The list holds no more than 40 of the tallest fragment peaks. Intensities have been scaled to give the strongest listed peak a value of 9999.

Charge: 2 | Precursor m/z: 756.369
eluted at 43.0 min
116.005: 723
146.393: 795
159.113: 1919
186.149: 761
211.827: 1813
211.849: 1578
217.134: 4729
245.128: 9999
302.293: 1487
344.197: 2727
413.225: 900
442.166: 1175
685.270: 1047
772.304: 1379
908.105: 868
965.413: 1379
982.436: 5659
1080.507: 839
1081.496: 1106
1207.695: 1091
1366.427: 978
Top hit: SVPFVPISGWHGDN
Certainty: highly likely, 90%
Runners-up: none close
Modifications: none
Molecular formula: C70H98N18O20
Matched intensity: 40%
Specificity: one end was not made by the enzyme
Stretches of unproven order: S1-F4, P6-I7, G9-W10, H11-N14
Matched peaks: y4 (442.166), y6 (685.270), y7 (772.304), y9 (982.436), y10 (1081.496), y9-17 (965.413), b4-18 (413.225), a2 (159.113), internal-VPF (344.197)

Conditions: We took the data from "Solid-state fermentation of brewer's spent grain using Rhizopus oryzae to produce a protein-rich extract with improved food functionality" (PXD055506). The study's record names Hordeum vulgare and Rhizopus arrhizus. Sample conditions: treatment: solid-state fermentation with Rhizopus oryzae; material: brewer's spent grain. Proteins were subjected to digestion with trypsin. Fragmentation: HCD; instrument: Q Exactive HF.